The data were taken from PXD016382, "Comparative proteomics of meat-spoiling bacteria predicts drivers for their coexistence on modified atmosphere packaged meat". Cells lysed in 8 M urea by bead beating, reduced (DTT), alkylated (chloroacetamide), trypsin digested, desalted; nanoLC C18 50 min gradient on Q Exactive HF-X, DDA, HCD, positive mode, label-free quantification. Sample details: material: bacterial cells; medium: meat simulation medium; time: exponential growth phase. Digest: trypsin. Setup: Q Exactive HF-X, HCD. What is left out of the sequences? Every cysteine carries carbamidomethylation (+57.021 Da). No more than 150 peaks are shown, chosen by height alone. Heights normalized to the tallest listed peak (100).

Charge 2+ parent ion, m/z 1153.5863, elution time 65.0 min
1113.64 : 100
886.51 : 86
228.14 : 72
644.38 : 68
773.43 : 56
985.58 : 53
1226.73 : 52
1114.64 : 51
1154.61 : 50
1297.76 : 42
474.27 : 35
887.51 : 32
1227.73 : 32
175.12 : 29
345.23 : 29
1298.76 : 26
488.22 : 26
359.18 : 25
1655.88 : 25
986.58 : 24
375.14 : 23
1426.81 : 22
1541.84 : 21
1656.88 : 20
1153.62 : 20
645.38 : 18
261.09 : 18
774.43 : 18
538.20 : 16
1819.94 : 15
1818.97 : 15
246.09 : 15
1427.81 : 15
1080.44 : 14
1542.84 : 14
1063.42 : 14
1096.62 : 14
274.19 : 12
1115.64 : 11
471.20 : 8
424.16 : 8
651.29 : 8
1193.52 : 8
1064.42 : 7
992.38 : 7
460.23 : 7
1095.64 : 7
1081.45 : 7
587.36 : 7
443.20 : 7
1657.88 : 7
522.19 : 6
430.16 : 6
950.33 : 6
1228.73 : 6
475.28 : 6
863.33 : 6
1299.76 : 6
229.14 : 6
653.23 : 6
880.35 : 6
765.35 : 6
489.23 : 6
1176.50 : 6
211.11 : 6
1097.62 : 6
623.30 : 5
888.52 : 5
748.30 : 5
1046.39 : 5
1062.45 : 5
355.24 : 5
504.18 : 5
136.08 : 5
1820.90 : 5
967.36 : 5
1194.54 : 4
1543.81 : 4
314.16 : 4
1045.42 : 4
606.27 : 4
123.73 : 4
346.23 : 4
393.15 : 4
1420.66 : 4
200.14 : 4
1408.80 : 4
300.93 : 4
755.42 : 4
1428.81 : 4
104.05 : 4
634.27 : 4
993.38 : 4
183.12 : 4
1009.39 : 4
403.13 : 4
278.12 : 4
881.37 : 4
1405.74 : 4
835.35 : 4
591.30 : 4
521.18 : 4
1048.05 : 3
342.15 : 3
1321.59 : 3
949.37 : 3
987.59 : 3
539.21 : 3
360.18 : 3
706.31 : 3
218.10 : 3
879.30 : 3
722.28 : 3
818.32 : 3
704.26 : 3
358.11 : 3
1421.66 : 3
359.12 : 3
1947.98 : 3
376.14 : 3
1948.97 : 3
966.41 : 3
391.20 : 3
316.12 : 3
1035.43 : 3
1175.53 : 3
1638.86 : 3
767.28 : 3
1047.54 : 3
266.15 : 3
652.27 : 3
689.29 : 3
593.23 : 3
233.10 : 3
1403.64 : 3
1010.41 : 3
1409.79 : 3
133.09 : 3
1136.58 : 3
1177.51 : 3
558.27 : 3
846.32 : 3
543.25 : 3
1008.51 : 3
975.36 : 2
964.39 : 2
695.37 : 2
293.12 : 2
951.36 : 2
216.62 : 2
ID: INMEYNDEAIQVLEGLEAVR (confidence 99%)
Calculated monoisotopic mass: 2305.1260 Da | Intensity explained: 81% | Bond coverage: 18 of 19 | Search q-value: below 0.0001 | Precursor neutral mass: 2305.158 Da
Assigned peaks: 104.05 [imm M], 136.08 [imm Y], 175.12 [y1], 200.14 [a2], 211.11 [b2-NH3], 218.10 [internal NM-CO], 228.14 [b2], 229.14 [b2 M+1], 233.10 [internal ME-CO], 246.09 [internal NM], 261.09 [internal ME], 274.19 [y2], 278.12 [internal YN], 293.12 [internal EY], 316.12 [internal DEA], 342.15 [b3-NH3], 345.23 [y3], 346.23 [y3 M+1], 359.12 [internal NDE], 359.18 [b3], 360.18 [b3 M+1], 375.14 [internal NME], 376.14 [internal NME M+1], 393.15 [internal YND], 424.16 [internal MEY], 430.16 [internal NDEA], 460.23 [a4], 471.20 [b4-NH3], 474.27 [y4], 475.28 [y4 M+1], 488.22 [b4], 489.23 [b4 M+1], 538.20 [internal NMEY], 539.21 [internal NMEY M+1], 587.36 [y5], 623.30 [a5], 634.27 [b5-NH3], 644.38 [y6], 645.38 [y6 M+1], 651.29 [b5], 748.30 [b6-NH3], 755.42 [y7-H2O], 773.43 [y7], 774.43 [y7 M+1], 863.33 [b7-NH3], 886.51 [y8], 887.51 [y8 M+1], 888.52 [y8 M+2], 985.58 [y9], 986.58 [y9 M+1], 987.59 [y9 M+2], 992.38 [b8-NH3], 993.38 [b8-NH3 M+1], 1063.42 [b9-NH3], 1064.42 [b9-NH3 M+1], 1080.44 [b9], 1081.45 [b9 M+1], 1096.62 [y10-NH3], 1097.62 [y10-NH3 M+1], 1113.64 [y10], 1114.64 [y10 M+1], 1115.64 [y10 M+2], 1175.53 [b10-H2O], 1176.50 [b10-NH3], 1177.51 [b10-NH3 M+1], 1193.52 [b10], 1226.73 [y11], 1227.73 [y11 M+1], 1228.73 [y11 M+2], 1297.76 [y12], 1298.76 [y12 M+1], 1299.76 [y12 M+2], 1321.59 [b11], 1403.64 [b12-NH3], 1408.80 [y13-H2O], 1420.66 [b12], 1421.66 [b12 M+1], 1426.81 [y13], 1427.81 [y13 M+1], 1428.81 [y13 M+2], 1541.84 [y14], 1542.84 [y14 M+1], 1638.86 [y15-NH3], 1655.88 [y15], 1656.88 [y15 M+1], 1657.88 [y15 M+2], 1947.98 [y17], 1948.97 [y17 M+1]